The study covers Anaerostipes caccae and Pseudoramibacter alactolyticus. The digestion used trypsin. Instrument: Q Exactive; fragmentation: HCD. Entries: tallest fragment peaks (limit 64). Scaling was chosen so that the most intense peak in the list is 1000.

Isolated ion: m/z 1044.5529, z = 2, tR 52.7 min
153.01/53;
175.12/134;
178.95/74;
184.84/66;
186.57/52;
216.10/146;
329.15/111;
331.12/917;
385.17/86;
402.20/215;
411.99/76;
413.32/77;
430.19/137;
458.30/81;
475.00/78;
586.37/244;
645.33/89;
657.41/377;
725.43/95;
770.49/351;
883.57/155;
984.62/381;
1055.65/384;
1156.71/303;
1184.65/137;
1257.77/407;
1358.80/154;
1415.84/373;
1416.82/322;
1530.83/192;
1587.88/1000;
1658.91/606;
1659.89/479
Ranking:
  TNDVAGDGTTTATLLAQAIVR [0.99]
Modified residues: none | Chemical formula: C87H150N26O33 | Calculated mass: 2087.0859 Da | Share of listed intensity explained: 80% | Backbone bonds with an ion: 17 of 20 | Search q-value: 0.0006 | Protein's organism: Pseudoramibacter alactolyticus
Fragment matches: y1 +R (175.12) | y4 +AIV (458.30) | y5 +Q (586.37) | y6 +A (657.41) | y7 +L (770.49) | y8 +L (883.57) | y9 +T (984.62) | y10 +A (1055.65) | y11 +T (1156.71) | y12 +T (1257.77) | y13 +T (1358.80) | y14 +G (1415.84) | y15 +D (1530.83) | y16 +G (1587.88) | y17 +A (1658.91) | b2 +TN (216.10) | b3 +D (331.12) | b4 +V (430.19) | a4 (402.20) | int NDV (329.15)